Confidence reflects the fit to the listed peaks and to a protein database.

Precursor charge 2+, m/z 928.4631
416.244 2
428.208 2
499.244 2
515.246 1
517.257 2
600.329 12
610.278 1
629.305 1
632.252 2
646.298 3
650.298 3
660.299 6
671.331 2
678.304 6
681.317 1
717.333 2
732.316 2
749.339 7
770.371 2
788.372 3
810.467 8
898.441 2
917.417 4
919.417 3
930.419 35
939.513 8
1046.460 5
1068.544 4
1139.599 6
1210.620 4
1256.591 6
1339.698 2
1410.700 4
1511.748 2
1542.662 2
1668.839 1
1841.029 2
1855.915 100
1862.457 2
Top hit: STGSIAEAAEEPIPSPATK
Confidence: 99%
Competing matches: -
Calculated mass: 1854.9211 Da
Intensity explained: 69%
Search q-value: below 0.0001
From protein: RRM domain-containing protein (PDIGIT_LOCUS11785, A0A9W4UNQ6)
Fragment annotation:
416.244 → y4
428.208 → b5-H2O
499.244 → b6-H2O
517.257 → b6
600.329 → y6
646.298 → b7
717.333 → b8
770.371 → b9-H2O
788.372 → b9
810.467 → y8
917.417 → b10
939.513 → y9
1046.460 → b11
1068.544 → y10
1139.599 → y11
1210.620 → y12
1256.591 → b13
1410.700 → y14
1855.915 → precursor

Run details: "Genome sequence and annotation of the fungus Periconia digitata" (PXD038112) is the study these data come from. organism=Periconia digitata. Sample conditions: strain: Y3 (CNCM I-4278); material: mycelium. The protease used was trypsin. Instrument of acquisition: timsTOF Pro.